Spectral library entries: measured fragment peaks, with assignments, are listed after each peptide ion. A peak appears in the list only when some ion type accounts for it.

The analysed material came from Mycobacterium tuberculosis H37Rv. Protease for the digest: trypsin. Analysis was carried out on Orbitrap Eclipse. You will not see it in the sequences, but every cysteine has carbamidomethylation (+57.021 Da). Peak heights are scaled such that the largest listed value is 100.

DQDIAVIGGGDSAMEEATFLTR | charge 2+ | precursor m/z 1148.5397
[359.120, 100] = b3
[1541.692, 62] = y15
[543.243, 55] = b5
[472.205, 39] = b4
[244.093, 37] = b2
[1255.600, 36] = y11
[642.311, 36] = b6
[300.156, 26] = internal DIA
[708.401, 23] = y6
[444.210, 21] = a4
[1654.776, 21] = y16
[342.094, 18] = b3-NH3
[1484.672, 18] = y14
[837.451, 17] = y7
[399.225, 16] = internal DIAV
[1097.534, 15] = y9
[1427.662, 14] = y13
[536.320, 12] = y4
[526.221, 12] = b5-NH3
[637.366, 12] = y5
[357.178, 12] = internal QDI
[966.488, 11] = y8
[175.119, 11] = y1
[389.252, 10] = y3
[1168.558, 10] = y10
[276.168, 9] = y2
[614.316, 8] = a6
[229.118, 8] = internal DI
[201.123, 8] = internal DI-CO
[284.196, 7] = internal IAV
[624.300, 7] = b6-H2O
[525.232, 6] = b5-H2O
[227.065, 5] = b2-NH3
[428.215, 5] = internal QDIA
P(correct): 99%

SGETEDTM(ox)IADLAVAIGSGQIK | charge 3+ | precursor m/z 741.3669
[589.331, 100] = y6
[773.451, 82] = y8
[1166.453, 68] = b11
[702.414, 57] = y7
[872.515, 48] = y9
[532.308, 28] = y5
[943.557, 19] = y10
[1350.578, 16] = b13
[867.304, 16] = b8
[300.156, 15] = internal IAD
[445.276, 12] = y4
[980.392, 10] = b9
[1279.529, 9] = b12
[1332.557, 9] = b13-H2O
[1051.430, 8] = b10
[171.112, 7] = internal AV
[186.086, 7] = internal GQ
[962.386, 7] = b9-H2O
[147.112, 7] = y1
[143.117, 7] = internal AV-CO
[185.128, 6] = internal IA
[1171.670, 6] = y12
[260.197, 6] = y2
[849.286, 6] = b8-H2O
P(correct): 99%